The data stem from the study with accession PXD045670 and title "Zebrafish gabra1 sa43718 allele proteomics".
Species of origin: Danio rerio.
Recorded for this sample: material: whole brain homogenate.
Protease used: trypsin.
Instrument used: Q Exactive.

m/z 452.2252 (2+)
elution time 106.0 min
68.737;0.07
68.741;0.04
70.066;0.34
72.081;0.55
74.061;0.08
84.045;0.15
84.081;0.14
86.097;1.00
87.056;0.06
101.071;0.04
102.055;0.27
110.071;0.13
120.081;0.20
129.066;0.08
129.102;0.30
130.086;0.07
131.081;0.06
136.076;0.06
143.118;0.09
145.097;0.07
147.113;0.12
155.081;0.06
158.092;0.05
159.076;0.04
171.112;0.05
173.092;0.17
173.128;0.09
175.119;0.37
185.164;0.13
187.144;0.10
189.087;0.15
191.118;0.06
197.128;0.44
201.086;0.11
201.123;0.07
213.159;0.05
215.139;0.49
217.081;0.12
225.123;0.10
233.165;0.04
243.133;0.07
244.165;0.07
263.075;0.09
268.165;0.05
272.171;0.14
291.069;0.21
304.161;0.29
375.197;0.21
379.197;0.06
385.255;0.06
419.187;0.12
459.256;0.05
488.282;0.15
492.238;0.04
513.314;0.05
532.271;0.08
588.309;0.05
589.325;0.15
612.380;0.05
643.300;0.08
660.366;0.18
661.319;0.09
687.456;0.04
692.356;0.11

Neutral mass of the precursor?
902.436 Da = 2 × (m/z − 1.00728).

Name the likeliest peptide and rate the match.
  EIELDER (confident, 98%)

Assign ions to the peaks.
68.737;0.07 [?]
68.741;0.04 [?]
70.066;0.34 [?]
72.081;0.55 [?]
74.061;0.08 [?]
84.045;0.15 [Imm-E-H2O]
84.081;0.14 [?]
86.097;1.00 [Imm-L/I]
87.056;0.06 [?]
101.071;0.04 [?]
102.055;0.27 [a1]
110.071;0.13 [?]
120.081;0.20 [?]
129.066;0.08 [?]
129.102;0.30 [?]
130.086;0.07 [?]
131.081;0.06 [?]
136.076;0.06 [?]
143.118;0.09 [?]
145.097;0.07 [?]
147.113;0.12 [?]
155.081;0.06 [?]
158.092;0.05 [y1-NH3]
159.076;0.04 [?]
171.112;0.05 [?]
173.092;0.17 [?]
173.128;0.09 [?]
175.119;0.37 [y1]
185.164;0.13 [?]
187.144;0.10 [?]
189.087;0.15 [?]
191.118;0.06 [?]
197.128;0.44 [?]
201.086;0.11 [?]
201.123;0.07 [?]
213.159;0.05 [?]
215.139;0.49 [a2]
217.081;0.12 [?]
225.123;0.10 [b2-H2O]
233.165;0.04 [?]
243.133;0.07 [b2]
244.165;0.07 [?]
263.075;0.09 [?]
268.165;0.05 [?]
272.171;0.14 [?]
291.069;0.21 [?]
304.161;0.29 [y2]
375.197;0.21 [?]
379.197;0.06 [?]
385.255;0.06 [?]
419.187;0.12 [y3]
459.256;0.05 [?]
488.282;0.15 [?]
492.238;0.04 [?]
513.314;0.05 [?]
532.271;0.08 [y4]
588.309;0.05 [?]
589.325;0.15 [?]
612.380;0.05 [?]
643.300;0.08 [y5-H2O]
660.366;0.18 [?]
661.319;0.09 [y5]
687.456;0.04 [?]
692.356;0.11 [?]
Looks chimeric with: ELATIAER (2+), giving y3 375.197, y4 488.282, y5 589.325, y6 660.366